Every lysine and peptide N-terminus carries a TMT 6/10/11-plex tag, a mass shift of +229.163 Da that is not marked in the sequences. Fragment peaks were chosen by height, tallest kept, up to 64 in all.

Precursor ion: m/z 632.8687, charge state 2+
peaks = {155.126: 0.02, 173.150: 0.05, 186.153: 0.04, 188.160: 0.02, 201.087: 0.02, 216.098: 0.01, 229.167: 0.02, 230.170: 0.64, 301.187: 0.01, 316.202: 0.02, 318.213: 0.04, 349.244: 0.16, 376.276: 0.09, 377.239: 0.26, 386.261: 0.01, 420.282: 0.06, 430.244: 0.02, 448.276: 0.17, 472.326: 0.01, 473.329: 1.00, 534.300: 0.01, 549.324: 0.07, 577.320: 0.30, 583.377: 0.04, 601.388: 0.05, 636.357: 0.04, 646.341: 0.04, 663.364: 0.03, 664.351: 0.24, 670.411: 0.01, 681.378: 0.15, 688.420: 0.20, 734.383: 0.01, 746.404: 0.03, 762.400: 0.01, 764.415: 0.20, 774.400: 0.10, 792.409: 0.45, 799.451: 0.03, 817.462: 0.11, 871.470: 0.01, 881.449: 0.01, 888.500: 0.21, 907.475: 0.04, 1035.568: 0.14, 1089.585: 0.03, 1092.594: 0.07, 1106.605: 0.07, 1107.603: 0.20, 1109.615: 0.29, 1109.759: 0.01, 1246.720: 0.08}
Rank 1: FAESQPK
P(correct): 99%
Lower-ranked matches: none close
PTMs: only the fixed ones
Chemical formula: C52[13C]8H95N11[15N]2O16
Calculated monoisotopic mass: 1263.7229 Da
Mass error: -0.0 ppm
Precursor neutral mass: 1263.723 Da
Interpreted peaks: 376.276 y1, 473.329 y2, 601.388 y3, 688.420 y4, 817.462 y5, 888.500 y6, 377.239 b1, 448.276 b2, 577.320 b3, 664.351 b4, 792.409 b5, 583.377 y3-18, 670.411 y4-18, 799.451 y5-18, 871.470 y6-17, 646.341 b4-18, 774.400 b5-18, 349.244 a1, 420.282 a2, 549.324 a3, 636.357 a4, 764.415 a5, 201.087 internal AE, 216.098 internal SQ, 230.170 tag ion

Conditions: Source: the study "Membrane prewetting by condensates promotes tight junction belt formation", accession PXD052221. The sample was obtained from Canis lupus familiaris. The sample: strain: MDCK-II. Proteins were digested with trypsin. For these measurements the instrument was Orbitrap Fusion Lumos.